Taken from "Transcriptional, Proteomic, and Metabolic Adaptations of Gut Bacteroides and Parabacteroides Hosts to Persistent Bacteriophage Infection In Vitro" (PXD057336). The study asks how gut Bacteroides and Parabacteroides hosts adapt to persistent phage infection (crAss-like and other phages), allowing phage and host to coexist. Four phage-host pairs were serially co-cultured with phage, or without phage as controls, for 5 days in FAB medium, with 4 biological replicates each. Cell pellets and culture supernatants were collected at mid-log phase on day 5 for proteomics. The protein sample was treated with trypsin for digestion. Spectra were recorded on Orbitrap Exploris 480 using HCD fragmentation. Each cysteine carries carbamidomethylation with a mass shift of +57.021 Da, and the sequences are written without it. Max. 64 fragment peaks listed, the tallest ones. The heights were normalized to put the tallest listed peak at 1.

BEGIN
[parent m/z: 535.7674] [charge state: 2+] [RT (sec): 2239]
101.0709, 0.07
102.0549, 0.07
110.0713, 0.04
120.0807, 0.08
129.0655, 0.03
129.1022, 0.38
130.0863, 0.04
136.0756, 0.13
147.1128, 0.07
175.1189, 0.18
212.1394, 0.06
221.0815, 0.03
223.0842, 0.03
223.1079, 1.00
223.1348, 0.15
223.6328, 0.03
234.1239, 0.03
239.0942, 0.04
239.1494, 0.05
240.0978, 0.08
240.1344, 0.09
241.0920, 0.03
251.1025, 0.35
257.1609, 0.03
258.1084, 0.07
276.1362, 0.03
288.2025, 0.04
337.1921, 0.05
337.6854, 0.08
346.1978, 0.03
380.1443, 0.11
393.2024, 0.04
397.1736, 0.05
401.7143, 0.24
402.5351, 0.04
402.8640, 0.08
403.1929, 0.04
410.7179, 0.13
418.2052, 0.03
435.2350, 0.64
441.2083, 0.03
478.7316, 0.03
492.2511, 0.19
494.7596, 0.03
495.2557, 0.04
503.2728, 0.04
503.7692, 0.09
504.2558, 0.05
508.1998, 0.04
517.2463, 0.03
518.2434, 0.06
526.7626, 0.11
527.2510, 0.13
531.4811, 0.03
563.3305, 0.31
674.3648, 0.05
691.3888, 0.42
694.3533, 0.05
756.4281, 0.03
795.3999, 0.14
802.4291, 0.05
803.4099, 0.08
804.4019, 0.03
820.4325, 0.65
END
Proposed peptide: SYEQKPYR
Posterior probability: 0.99
Mods: none
Error: +0.9 ppm
Matched intensity: 70%
Cleavages seen: 6 of 7
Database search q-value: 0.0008
Precursor neutral mass: 1069.520 Da
Stretches of unproven order: P6-Y7
Assignments:
| m/z | ion |
|---|---|
| 101.0709 | imm(Q) |
| 102.0549 | imm(E) |
| 136.0756 | imm(Y) |
| 175.1189 | y1 |
| 223.1079 | a2 |
| 240.0978 | int(EQ-H2O) |
| 251.1025 | b2 |
| 257.1609 | int(QK) |
| 258.1084 | int(EQ) |
| 337.6854 | y5-NH3++ |
| 346.1978 | y5++ |
| 380.1443 | b3 |
| 401.7143 | y6-H2O++ |
| 410.7179 | y6++ |
| 418.2052 | y3-NH3 |
| 435.2350 | y3 |
| 492.2511 | y7++ |
| 508.1998 | b4 |
| 526.7626 | parent-H2O++ |
| 527.2510 | parent-NH3++ |
| 563.3305 | y4 |
| 674.3648 | y5-NH3 |
| 691.3888 | y5 |
| 803.4099 | y6-NH3 |
| 820.4325 | y6 |